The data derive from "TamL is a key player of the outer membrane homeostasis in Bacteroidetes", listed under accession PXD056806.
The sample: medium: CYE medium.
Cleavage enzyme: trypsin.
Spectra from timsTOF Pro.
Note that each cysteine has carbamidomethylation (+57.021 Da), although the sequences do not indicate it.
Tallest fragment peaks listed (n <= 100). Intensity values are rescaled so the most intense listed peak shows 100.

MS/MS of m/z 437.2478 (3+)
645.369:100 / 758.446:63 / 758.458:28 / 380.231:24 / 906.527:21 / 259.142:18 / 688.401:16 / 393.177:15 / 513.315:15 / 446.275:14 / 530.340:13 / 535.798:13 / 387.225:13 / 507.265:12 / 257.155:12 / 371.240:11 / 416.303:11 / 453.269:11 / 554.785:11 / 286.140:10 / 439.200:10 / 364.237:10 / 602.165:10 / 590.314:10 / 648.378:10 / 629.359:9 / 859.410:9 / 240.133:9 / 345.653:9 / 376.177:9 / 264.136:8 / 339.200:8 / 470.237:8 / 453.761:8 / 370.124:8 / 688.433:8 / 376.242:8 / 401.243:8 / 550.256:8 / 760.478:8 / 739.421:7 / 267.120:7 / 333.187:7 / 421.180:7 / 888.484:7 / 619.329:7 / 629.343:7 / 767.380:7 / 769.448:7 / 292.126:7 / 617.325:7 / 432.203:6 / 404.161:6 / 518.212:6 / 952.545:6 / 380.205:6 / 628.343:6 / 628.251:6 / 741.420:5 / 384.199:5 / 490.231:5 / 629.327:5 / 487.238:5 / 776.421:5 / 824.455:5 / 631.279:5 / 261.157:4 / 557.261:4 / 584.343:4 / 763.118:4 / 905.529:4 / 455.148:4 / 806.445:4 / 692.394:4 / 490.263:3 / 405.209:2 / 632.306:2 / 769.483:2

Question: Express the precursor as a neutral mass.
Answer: 1308.722 Da, which is the difference m/z − 1.00728 multiplied by 3.

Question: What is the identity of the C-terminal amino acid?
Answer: R (arginine).

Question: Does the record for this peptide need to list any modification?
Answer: The answer is no.

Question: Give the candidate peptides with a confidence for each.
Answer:
#1 IQYFLDNLKR (firm)

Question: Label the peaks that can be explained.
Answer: y5 (645.369) | y6 (758.446) | y4-NH3 (513.315) | y4 (530.340) | y3 (416.303) | y7++ (453.269) | int(QYF) (439.200) | y9-NH3++ (590.314) | y7-NH3 (888.484) | y5-NH3 (628.343) | y6-NH3 (741.420) | int(FLDN) (490.231) | y7 (905.529) | b3 (405.209)

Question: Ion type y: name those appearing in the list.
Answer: y3, y4, y5, y6 and y7.